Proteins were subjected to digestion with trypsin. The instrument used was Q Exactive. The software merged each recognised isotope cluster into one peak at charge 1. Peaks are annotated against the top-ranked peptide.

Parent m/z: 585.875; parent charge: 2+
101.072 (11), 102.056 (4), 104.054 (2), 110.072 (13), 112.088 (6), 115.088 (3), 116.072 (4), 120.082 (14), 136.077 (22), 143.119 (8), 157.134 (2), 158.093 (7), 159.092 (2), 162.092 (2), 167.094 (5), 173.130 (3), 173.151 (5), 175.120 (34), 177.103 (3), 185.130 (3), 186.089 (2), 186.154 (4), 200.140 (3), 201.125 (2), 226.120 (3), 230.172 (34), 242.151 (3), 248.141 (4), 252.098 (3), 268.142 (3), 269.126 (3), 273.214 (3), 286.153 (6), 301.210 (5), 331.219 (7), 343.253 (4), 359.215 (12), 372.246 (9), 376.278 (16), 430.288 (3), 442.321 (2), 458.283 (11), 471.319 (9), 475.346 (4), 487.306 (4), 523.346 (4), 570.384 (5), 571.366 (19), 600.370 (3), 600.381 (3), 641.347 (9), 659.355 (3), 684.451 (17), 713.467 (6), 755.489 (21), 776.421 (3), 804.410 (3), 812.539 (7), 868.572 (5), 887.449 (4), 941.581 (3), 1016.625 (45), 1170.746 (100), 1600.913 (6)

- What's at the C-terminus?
  Arginine (R)

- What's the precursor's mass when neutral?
  1169.735 Da, where the mass equals 2 times (m/z − 1.00728).

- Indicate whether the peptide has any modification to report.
  Yes, the peptide carries a TMT 6/10/11-plex tag on the N-terminus.

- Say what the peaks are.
  y1 = 175.120 | y4 = 487.306 | y5 = 600.381 | y6 = 713.467 | y7 = 812.539 | b1 = 359.215 | b2 = 458.283 | b3 = 571.366 | b4 = 684.451 | b5 = 755.489 | b6 = 868.572 | y1-NH3 = 158.093 | y2-NH3 = 286.153 | a1 = 331.219 | a2 = 430.288 | prec = 1170.746 | immonium Q = 101.072 | immonium E = 102.056 | immonium R-NH3 = 112.088 | whole tag = 230.172

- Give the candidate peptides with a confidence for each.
  [+229.1629]-EVLIALQR - 99%

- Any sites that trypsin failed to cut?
  None were missed.

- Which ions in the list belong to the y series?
  y1, y4, y5, y6 and y7.

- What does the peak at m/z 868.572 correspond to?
  For m/z 868.572, the assignment is b6: the first 6 residues (EVLIAL), charge 1+.